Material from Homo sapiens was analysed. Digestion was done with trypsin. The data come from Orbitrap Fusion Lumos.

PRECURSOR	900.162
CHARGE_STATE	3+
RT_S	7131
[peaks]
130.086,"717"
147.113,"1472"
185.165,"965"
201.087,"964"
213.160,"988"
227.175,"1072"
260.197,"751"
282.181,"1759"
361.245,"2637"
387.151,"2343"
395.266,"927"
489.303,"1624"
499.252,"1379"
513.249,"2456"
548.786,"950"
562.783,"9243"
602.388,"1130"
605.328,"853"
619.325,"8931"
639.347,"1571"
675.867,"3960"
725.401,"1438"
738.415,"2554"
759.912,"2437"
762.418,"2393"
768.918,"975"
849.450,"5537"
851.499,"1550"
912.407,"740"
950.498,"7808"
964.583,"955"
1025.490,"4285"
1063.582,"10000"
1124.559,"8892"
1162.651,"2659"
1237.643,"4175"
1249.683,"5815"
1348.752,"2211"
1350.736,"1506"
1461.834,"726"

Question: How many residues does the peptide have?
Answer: A total of 25 residues.

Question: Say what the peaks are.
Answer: y1 147.113; y2 260.197; y3 361.245; y4 489.303; y5 602.388; y6 762.418; y7 849.450; y8 950.498; y9 1063.582; y10 1162.651; y11 1249.683; y12 1348.752; y13 1461.834; b2 201.087; b4 387.151; b9 912.407; b10 1025.490; b10++ 513.249; b11 1124.559; b11++ 562.783; b12 1237.643; b12++ 619.325; b13 1350.736; b13++ 675.867; b14++ 725.401; b15++ 768.918; y1-NH3 130.086; b15-H2O++ 759.912; internal LV-CO 185.165; internal LV 213.160; internal IL 227.175; internal PKENGL 639.347

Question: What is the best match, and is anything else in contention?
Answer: AEGEPKENGLVILVSVITSC[Carbamidomethyl]LQTLK (confidence 0.99)

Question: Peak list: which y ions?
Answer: y1, y2, y3, y4, y5, y6, y7, y8, y9, y10, y11, y12 and y13.

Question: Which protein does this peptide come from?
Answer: Phosphoinositide 3-kinase regulatory subunit 4 (PIK3R4, Q99570), residues 366 to 390.